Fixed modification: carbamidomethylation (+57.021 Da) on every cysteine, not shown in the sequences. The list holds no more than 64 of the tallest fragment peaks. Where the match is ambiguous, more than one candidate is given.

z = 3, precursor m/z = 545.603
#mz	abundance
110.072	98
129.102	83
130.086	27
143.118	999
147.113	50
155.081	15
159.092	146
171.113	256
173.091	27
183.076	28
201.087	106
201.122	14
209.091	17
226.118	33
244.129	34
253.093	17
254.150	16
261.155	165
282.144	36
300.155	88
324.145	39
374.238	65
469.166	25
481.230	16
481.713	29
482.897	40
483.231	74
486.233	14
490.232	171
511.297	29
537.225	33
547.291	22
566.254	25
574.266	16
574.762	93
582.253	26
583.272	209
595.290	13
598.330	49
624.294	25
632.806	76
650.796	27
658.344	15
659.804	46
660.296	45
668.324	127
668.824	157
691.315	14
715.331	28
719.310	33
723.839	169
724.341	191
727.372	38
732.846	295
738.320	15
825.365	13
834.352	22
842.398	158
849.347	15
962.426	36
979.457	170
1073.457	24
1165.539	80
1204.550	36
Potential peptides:
  GIEAVWHDESHLNK 0.99
Mods: none; Elemental formula: C72H107N21O23; Protein match: Histo-blood group ABO system transferase (ABO, P16442); Residues: 295-308; Residues whose order the peaks leave open: G1-I2
Assignments: 110.072 = imm. H | 129.102 = y1-H2O | 130.086 = y1-NH3 | 143.118 = a2 | 147.113 = y1 | 159.092 = imm. W | 171.113 = b2 | 173.091 = int(EA-CO) | 183.076 = int(EA-H2O) | 201.087 = int(EA) | 244.129 = y2-NH3 | 253.093 = int(HD) | 261.155 = y2 | 282.144 = b3-H2O | 300.155 = b3 | 324.145 = int(WH) | 374.238 = y3 | 469.166 = int(HDES) | 481.230 = y8-H2O^2 | 486.233 = int(EAVW) | 490.232 = y8^2 | 511.297 = y4 | 574.266 = y9-H2O^2 | 574.762 = y9-NH3^2 | 583.272 = y9^2 | 598.330 = y5 | 624.294 = y10-NH3^2 | 632.806 = y10^2 | 668.324 = y11^2 | 668.824 = y11^2+i | 723.839 = y12-H2O^2 | 724.341 = y12-H2O^2+i | 727.372 = y6 | 732.846 = y12^2 | 825.365 = y7-NH3 | 842.398 = y7 | 962.426 = y8-NH3 | 979.457 = y8 | 1165.539 = y9

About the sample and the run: The sample comes from Homo sapiens. Fragmentation was carried out by HCD.